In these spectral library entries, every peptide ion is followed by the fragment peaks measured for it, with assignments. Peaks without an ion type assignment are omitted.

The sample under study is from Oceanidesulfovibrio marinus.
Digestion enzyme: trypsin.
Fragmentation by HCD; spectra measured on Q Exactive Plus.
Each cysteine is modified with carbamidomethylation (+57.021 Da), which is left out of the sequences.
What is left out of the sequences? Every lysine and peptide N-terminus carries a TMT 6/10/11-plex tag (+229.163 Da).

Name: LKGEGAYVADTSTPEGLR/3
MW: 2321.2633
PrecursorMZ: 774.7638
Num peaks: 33
136.08 12 Y immonium
175.12 34 y1
230.17 28 whole tag
284.12 6 internal PEG
343.25 8 b1
345.22 32 y3
350.76 7 b2^2
443.79 33 b4^2
472.30 15 b5^2
507.82 48 b6^2
554.29 10 y5-NH3
571.32 24 y5
589.35 100 b7^2
638.89 82 b8^2
672.37 9 y6
674.41 40 b9^2
731.92 81 b10^2
759.40 15 y7
768.76 31 parent-H2O^3
782.44 15 b11^2
816.95 9 b12-H2O^2
825.96 7 b12^2
860.45 50 y8
867.47 12 b13-H2O^2
876.48 7 b13^2
876.99 9 b13^2 13C
975.47 30 y9
1014.63 6 b6
1046.51 53 y10
1145.58 14 y11
1177.70 5 b7
1308.64 6 y12
1436.70 5 y14
Probability: 0.99

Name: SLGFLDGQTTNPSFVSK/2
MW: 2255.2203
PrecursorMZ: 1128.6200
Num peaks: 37
230.17 49 whole tag
289.21 3 a1
317.20 23 b1
376.27 34 y1
402.29 7 a2
430.28 26 b2
463.31 56 y2
487.31 16 b3
562.38 30 y3
606.38 8 a4
634.37 27 b4
709.44 12 y4
719.46 5 a5
747.46 20 b5
796.48 4 y5
862.49 100 b6
893.53 70 y6
919.51 6 b7
1007.57 18 y7
1019.57 3 a8
1047.57 17 b8
1108.62 11 y8
1119.61 33 parent-H2O^2
1148.62 8 b9
1209.67 16 y9
1231.65 3 b10-H2O
1249.67 6 b10
1337.72 3 y10
1345.69 6 b11-H2O
1363.70 29 b11
1394.75 55 y11
1509.77 13 y12
1622.87 7 y13
1694.86 5 b14
1793.93 8 b15
1826.96 7 y15
1940.03 3 y16
Probability: 0.99

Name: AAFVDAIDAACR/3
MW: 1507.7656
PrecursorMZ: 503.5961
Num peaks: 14
120.08 79 F immonium
175.12 23 y1
230.17 26 whole tag
318.12 11 y2-NH3
372.24 23 b2
389.16 9 y3-NH3
406.19 24 y3
477.22 56 y4
519.31 68 b3
592.25 100 y5
618.38 20 b4
705.33 15 y6
733.41 82 b5
804.44 43 b6
Probability: 0.99

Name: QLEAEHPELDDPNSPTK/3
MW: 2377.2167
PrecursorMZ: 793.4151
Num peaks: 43
110.07 30 H immonium
199.11 6 internal PT
212.10 6 internal PN
227.10 22 internal PE
230.17 13 whole tag
299.13 6 internal PNS
340.19 9 internal PEL
358.23 8 b1
376.27 15 y1
436.75 13 y6^2
455.21 14 internal PELD
469.25 31 b6^2
471.31 5 b2
477.32 5 y2
517.78 6 b7^2
570.24 39 internal PELDD
574.38 58 y3
582.30 44 b8^2
600.35 11 b3
638.84 21 b9^2
661.41 27 y4
671.39 11 b4
696.35 30 b10^2
712.36 4 y11-H2O^2
712.86 5 y11-NH3^2
721.37 31 y11^2
744.86 6 b11-H2O^2
753.87 89 b11^2
775.45 11 y5
787.41 14 parent-H2O^3
800.43 53 b5
855.48 6 y6-NH3
859.42 8 b13^2
872.50 100 y6
893.93 5 b14-H2O^2
902.93 5 b14^2
909.50 14 a6
937.49 61 b6
987.53 18 y7
1102.56 12 y8
1215.64 7 y9
1441.74 7 y11
1506.73 7 b11
Probability: 0.99